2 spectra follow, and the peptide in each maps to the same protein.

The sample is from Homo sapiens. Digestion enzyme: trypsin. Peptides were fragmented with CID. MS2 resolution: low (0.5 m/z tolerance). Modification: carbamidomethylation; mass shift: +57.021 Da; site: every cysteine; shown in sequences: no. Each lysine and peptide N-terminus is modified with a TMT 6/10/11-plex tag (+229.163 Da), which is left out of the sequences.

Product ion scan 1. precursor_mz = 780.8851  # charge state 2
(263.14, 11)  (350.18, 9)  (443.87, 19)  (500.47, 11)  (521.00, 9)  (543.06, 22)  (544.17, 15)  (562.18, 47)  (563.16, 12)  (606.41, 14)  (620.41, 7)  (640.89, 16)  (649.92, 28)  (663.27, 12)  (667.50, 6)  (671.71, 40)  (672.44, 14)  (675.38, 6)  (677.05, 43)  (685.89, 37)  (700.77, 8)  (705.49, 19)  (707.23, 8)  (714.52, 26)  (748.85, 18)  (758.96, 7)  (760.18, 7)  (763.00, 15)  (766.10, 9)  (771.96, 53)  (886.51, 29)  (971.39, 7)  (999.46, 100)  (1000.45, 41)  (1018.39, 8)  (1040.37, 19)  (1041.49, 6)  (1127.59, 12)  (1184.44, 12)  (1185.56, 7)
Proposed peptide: FNEEHIPDSPF [very strong]
Peak annotations:
* 263.14 = y2
* 350.18 = y3
* 443.87 = b5++
* 500.47 = b6++
* 562.18 = y5
* 563.16 = y5 isotope
* 606.41 = b8++
* 620.41 = b3
* 649.92 = b9++
* 675.38 = y6
* 771.96 = parent-H2O++
* 886.51 = b5
* 971.39 = a6
* 999.46 = b6
* 1000.45 = b6 isotope
* 1184.44 = y10
* 1185.56 = y10 isotope

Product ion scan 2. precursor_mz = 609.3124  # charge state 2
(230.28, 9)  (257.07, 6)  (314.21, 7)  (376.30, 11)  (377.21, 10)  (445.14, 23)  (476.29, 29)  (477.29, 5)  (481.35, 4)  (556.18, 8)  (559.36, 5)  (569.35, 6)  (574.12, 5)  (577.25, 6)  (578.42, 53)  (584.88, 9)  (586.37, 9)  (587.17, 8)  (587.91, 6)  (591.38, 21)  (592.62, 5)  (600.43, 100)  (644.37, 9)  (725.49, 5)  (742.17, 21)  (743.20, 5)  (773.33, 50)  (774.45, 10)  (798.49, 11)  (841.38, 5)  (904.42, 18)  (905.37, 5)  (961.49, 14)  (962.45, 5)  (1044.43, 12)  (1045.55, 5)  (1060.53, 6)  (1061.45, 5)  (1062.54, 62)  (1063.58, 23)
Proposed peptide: FVPAEMGTH [very strong]
Peak annotations:
* 257.07 = y2
* 314.21 = y3
* 377.21 = b1
* 445.14 = y4
* 476.29 = b2
* 477.29 = b2 isotope
* 556.18 = y5-H2O
* 574.12 = y5
* 600.43 = parent-H2O++
* 644.37 = b4
* 742.17 = y7
* 743.20 = y7 isotope
* 773.33 = b5
* 774.45 = b5 isotope
* 841.38 = y8
* 904.42 = b6
* 905.37 = b6 isotope
* 961.49 = b7
* 962.45 = b7 isotope
* 1044.43 = b8-H2O
* 1062.54 = b8
* 1063.58 = b8 isotope

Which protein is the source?
Filamin-A (FLNA, P21333).